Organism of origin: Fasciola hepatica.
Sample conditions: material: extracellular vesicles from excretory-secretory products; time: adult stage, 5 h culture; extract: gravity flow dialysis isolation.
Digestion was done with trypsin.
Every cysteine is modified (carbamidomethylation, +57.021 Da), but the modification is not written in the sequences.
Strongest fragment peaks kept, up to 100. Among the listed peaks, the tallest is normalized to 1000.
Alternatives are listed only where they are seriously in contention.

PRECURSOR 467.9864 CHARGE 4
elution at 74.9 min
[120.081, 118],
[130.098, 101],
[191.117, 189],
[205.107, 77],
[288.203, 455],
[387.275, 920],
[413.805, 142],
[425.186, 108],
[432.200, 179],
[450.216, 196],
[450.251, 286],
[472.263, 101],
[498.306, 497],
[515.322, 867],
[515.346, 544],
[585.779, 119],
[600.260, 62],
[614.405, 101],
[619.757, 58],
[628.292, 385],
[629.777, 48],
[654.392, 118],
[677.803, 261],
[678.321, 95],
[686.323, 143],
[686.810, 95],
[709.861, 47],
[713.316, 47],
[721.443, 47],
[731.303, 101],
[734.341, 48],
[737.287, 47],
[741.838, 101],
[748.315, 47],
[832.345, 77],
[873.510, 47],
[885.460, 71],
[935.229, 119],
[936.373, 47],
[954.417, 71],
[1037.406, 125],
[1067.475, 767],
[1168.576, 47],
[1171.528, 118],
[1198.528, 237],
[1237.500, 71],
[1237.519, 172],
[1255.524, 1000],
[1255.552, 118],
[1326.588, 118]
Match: AFTMHIHDNMGVQVIR
Estimated confidence: almost certain, 99%
PTMs: none | Bond coverage: 8 of 15 | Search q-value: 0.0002 | Protein: Phospholipid scramblase (D915_003812, A0A4E0RD32) | Residues: 171-186 | Precursor neutral mass: 1867.916 Da
Fragment annotation: 120.08 imm F, 191.12 a2, 288.20 y2, 387.28 y3, 450.25 y8-NH3++, 498.31 y4-NH3, 515.32 y4, 614.41 y5, 619.76 b11-NH3++, 654.39 y6-NH3, 677.80 b12++, 709.86 y12++, 741.84 b13++, 1067.48 b9, 1168.58 y10, 1198.53 b10, 1237.52 b11-H2O, 1255.52 b11